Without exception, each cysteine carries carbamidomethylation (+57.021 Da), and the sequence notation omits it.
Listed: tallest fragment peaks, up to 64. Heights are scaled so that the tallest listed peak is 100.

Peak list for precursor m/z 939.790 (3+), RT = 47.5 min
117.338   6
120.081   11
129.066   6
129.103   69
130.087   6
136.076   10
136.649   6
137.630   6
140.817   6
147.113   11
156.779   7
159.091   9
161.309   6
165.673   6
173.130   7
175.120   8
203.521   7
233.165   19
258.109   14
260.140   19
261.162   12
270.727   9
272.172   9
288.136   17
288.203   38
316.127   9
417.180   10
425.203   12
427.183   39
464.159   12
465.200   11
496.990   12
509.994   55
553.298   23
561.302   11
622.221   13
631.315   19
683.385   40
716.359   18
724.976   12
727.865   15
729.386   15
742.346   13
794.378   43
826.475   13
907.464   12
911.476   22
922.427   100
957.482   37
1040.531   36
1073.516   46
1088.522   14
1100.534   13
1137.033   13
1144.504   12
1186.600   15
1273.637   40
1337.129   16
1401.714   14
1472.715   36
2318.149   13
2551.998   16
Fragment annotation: {"y1": 147.113, "y3": 425.203, "y4": 553.298, "y5": 716.359, "y8": 1073.516, "y9": 1186.600, "y10": 1273.637, "y11": 1401.714, "y12": 1472.715, "y19++": 1137.033, "b6": 729.386, "b8": 957.482, "b9": 1088.522, "y1-H2O": 129.103, "y1-NH3": 130.087, "y12-H2O++": 727.865, "y15-NH3++": 922.427, "int(TWE)": 417.180, "imm Y": 136.076, "imm W": 159.091}
Candidate: KTWELANNMQEAQSIDEIYKYDK
P(correct): 99%
Modified residues: none | Theoretical neutral mass: 2816.3327 Da | Backbone bonds with an ion: 13 of 22 | From protein: COP9 signalosome complex subunit 5 (COPS5, Q92905) | Residues: 11-33 | Taxon: Homo sapiens | Neutral mass: 2816.348 Da

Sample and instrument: The biological material was derived from Homo sapiens. Fragmentation by HCD.